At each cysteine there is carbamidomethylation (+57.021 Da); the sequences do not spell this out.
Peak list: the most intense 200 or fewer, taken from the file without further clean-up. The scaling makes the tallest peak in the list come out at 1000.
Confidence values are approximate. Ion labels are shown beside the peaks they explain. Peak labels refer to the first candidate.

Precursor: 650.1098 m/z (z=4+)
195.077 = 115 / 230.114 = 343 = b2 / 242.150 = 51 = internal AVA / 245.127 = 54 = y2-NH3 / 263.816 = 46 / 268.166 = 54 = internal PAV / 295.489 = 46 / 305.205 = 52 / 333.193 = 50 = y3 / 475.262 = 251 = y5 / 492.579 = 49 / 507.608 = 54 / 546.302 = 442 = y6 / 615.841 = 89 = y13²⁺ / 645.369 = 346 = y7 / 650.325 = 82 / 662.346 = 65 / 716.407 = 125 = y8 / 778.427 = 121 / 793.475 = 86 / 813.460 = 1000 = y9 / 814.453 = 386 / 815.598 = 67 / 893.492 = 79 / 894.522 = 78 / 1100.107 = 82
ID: TQTGPVRTGPKPFTTSKPAVAAAASR
Chance of being right: 90%
PTMs: none; Calculated mass: 2596.4085 Da; Error: +0.6 ppm; Share of listed intensity explained: 67%; Bond coverage: 8 of 25; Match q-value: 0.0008; From protein: Adenylyl cyclase-associated protein (CAP1, B5X2E1); Residues: 283-308; Taxon: Salmo salar; Order not fixed by the main ion series: T1-Q2, T3-F13, T14-K17, A24-R26

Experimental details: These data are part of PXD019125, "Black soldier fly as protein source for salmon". The sample material stems from Salmo salar. The proteins underwent trypsin digestion. Spectra from Q Exactive, fragmentation method HCD.